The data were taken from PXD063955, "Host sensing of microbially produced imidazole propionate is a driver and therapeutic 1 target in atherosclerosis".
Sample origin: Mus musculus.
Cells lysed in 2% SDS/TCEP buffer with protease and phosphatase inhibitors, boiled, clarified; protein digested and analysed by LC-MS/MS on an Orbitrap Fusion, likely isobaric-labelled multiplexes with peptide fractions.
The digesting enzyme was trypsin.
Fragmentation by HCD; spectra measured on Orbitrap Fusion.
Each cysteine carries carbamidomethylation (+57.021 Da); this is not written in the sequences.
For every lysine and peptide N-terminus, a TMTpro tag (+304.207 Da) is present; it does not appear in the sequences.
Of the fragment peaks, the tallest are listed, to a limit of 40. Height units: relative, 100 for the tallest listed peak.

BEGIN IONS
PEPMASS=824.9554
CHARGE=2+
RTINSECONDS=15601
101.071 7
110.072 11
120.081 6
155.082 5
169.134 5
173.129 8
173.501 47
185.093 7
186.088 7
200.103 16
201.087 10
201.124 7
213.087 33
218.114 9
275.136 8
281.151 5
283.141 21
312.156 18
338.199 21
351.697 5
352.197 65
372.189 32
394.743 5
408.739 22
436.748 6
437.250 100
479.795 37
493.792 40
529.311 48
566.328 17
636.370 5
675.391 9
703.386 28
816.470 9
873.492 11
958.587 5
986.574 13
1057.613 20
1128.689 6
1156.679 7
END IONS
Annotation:
281.15 y2
566.33 b3
703.39 b4
816.47 b5
873.49 b6
437.25 b6++
986.57 b7
493.79 b7++
1057.61 b8
529.31 b8++
1156.68 b9
675.39 a4
958.59 a7
1128.69 a9
185.09 int. PD-CO
213.09 int. PD
312.16 int. VPD
110.07 imm. H
120.08 imm. F
Top candidate: GFGHIGIAVPDVY
Match probability: 99%
Calculated mass: 1647.8945 Da
Share of listed intensity explained: 53%
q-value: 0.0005
Source protein: Lactoylglutathione lyase (Glo1, Q9CPU0)
Protein positions: 124-136
Specificity: one end was not made by the enzyme
Order taken from the database: G1-G3, P10-D11, V12-Y13